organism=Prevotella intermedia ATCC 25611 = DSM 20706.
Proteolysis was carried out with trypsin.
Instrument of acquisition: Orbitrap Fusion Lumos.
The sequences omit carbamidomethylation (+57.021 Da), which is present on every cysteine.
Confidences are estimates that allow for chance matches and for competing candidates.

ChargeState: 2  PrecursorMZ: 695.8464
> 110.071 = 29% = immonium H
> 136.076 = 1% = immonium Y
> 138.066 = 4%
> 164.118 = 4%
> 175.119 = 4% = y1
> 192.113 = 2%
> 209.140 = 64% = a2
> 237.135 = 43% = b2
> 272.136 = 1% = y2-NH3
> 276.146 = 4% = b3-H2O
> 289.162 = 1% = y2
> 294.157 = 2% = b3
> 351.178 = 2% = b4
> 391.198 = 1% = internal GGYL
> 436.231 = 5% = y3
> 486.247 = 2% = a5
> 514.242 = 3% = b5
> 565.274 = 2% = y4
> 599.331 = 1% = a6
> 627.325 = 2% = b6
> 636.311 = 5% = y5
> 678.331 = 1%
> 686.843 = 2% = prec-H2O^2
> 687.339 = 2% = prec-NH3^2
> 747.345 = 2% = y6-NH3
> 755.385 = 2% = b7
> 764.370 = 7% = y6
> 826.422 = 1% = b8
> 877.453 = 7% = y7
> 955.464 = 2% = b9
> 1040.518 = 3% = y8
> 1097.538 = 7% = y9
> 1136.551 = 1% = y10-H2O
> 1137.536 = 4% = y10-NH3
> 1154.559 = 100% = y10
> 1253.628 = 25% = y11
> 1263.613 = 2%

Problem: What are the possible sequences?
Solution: HVGGYLQAEFNR, 99%